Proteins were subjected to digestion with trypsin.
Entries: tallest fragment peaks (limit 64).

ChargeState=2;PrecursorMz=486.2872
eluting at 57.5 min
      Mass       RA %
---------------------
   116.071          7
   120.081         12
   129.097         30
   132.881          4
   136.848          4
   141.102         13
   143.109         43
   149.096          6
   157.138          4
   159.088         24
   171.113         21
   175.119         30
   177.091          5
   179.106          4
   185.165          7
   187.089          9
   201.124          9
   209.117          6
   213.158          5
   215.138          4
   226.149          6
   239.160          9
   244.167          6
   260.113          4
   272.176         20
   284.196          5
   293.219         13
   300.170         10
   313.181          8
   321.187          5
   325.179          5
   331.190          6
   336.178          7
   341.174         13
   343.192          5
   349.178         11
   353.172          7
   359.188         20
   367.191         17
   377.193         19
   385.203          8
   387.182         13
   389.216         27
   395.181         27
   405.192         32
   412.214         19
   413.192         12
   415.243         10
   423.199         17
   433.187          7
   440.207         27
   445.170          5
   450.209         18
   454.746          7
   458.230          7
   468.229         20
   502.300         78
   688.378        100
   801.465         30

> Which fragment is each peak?
- y1, 175.12
- y3, 389.22
- y4, 502.30
- y5, 688.38
- y6, 801.47
- b2, 171.11
- b3, 284.20
- y5-NH3(2+), 336.18

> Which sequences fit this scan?
GLLWIVDR
Reliability: 98%

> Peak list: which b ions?
b2 and b3.

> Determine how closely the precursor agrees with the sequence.
The calculated m/z comes out at 486.2873, for an error of -0.2 ppm.